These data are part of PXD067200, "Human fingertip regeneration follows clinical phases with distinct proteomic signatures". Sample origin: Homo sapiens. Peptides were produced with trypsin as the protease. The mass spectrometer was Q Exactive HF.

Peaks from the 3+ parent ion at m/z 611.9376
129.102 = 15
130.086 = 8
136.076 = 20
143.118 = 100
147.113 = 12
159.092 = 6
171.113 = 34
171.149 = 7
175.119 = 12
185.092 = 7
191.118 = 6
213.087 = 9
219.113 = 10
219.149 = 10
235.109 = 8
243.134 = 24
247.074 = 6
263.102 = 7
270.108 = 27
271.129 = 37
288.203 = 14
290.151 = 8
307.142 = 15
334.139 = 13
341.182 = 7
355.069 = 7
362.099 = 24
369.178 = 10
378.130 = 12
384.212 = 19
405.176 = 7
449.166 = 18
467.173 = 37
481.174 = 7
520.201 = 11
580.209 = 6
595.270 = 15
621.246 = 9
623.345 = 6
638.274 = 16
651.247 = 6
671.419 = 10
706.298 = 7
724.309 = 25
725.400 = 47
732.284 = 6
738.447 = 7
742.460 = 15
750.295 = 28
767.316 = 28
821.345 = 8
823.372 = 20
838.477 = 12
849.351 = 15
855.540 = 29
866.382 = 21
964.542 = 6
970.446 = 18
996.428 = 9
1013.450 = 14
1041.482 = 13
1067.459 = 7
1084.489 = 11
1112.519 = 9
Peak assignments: y1 (147.113), y2 (307.142), y3 (467.173), y4 (638.274), y5 (767.316), y6 (866.382), y7 (1013.450), y8 (1084.489), b2 (171.113), b8 (821.345), y1-H2O (129.102), y1-NH3 (130.086), y3-H2O (449.166), y4-NH3 (621.246), y5-NH3 (750.295), y6-NH3 (849.351), y7-NH3 (996.428), y8-NH3 (1067.459), a2 (143.118), int FAA (290.151), int DFA (334.139), int MDD (362.099), int DDF (378.130), int DFAA (405.176)
Potential peptides: {"AVMDDFAAFVEK[Carbamyl]C[Carbamidomethyl]C[Carbamidomethyl]K": "probable, 85%"}
Explained intensity: 47% | Bond coverage: 9 of 14 | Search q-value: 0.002 | Observed mass: 1832.791 Da | Residues the ladder does not order: A1-V2, M3-A7